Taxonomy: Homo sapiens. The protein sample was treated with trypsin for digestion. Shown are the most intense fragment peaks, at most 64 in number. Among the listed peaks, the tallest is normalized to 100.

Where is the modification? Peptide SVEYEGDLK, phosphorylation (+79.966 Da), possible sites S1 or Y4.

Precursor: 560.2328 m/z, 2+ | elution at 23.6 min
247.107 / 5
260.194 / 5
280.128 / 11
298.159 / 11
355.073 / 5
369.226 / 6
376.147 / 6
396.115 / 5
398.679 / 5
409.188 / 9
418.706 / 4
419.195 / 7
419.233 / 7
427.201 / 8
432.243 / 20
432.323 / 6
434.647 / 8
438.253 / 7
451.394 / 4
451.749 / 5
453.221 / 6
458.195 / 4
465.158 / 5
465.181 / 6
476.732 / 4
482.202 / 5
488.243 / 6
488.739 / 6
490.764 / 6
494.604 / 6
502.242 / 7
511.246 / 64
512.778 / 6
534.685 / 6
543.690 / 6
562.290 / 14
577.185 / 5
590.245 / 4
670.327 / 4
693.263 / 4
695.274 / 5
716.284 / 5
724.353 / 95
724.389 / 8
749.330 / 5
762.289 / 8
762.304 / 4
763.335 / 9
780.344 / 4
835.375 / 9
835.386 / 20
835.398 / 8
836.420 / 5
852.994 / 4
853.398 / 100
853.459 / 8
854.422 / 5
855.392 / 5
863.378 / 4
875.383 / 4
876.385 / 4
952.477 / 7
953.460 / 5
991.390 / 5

Site = S1; peptide = S[Phospho]VEYEGDLK. Modification at S1 explains y7++ at 427.201, y6+ at 724.353 and y7+ at 853.398; modification at Y4 does not.

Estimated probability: 99%
Fragment assignments: 260.194 = y2+ | 396.115 = b3+ | 427.201 = y7++ | 432.243 = y4+ | 465.158 = int(YEGD) | 476.732 = y8++ | 511.246 = prec-H3PO4++ | 590.245 = b5-H3PO4+ | 724.353 = y6+ | 762.289 = b7-H3PO4+ | 835.386 = y7-H2O+ | 853.398 = y7+ | 875.383 = b8-H3PO4+ | 876.385 = b8-H3PO4+ isotope | 952.477 = y8+